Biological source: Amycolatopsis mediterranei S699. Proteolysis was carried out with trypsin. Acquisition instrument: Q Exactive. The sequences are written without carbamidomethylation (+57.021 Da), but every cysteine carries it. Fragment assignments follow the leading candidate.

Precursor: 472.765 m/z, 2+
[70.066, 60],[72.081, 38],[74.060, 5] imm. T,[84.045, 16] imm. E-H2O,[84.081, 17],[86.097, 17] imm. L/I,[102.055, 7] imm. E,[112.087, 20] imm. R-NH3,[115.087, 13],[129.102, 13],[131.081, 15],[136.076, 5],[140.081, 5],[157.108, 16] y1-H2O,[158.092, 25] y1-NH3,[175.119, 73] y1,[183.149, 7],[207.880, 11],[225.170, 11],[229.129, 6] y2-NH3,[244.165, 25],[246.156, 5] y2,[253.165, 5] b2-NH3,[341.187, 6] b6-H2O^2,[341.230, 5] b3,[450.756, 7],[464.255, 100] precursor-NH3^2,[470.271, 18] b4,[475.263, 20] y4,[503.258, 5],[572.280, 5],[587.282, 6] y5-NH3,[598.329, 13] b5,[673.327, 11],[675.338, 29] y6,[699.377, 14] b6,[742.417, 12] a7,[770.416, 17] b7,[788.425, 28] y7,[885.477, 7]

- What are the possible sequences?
  RIAEQTAR
Confidence in the match: near certain
Other possibilities: none found

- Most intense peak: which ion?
  You are looking at precursor-NH3^2 at m/z 464.255, which corresponds to the whole peptide after loss of ammonia.